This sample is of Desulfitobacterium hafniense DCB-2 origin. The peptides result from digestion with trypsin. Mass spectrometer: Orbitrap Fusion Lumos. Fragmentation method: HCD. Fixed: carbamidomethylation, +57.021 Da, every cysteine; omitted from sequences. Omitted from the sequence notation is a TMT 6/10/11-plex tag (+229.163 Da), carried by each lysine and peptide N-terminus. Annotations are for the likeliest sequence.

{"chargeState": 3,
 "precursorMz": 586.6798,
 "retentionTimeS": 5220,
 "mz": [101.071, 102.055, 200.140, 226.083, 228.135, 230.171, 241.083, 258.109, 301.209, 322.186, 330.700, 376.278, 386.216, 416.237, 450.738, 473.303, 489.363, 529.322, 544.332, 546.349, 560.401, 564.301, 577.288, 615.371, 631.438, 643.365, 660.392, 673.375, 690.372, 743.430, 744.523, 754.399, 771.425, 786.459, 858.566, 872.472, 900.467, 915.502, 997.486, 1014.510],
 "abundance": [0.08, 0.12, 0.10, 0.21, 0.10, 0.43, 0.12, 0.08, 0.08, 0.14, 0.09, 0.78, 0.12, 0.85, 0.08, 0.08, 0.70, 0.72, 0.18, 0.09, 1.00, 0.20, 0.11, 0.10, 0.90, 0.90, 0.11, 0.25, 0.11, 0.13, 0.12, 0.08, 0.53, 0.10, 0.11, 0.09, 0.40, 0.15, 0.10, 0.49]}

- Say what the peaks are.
  y1 +K (376.28), y2 +L (489.36), y3 +A (560.40), y4 +A (631.44), y5 +L (744.52), y6 +N (858.57), b1 +A (301.21), b2 +D (416.24), b3 +L (529.32), b4 +N (643.37), b5 +Q (771.43), b6 +E (900.47), b7 +N (1014.51), b5-NH3 (754.40), b7-NH3 (997.49), a4 (615.37), a5 (743.43), a6 (872.47), internal LN-CO (200.14), internal LN (228.14), internal QE (258.11), Q immonium (101.07), E immonium (102.06), whole tag (230.17)

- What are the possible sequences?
  ADLNQENLAALK
Estimated probability: 0.99
Could also be: none

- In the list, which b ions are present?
  b1, b2, b3, b4, b5, b6 and b7.

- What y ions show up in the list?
  y1, y2, y3, y4, y5 and y6.

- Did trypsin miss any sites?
  No, none.

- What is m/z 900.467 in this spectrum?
  The signal at m/z 900.467 corresponds to b6, namely the first 6 residues (ADLNQE), charge 1+.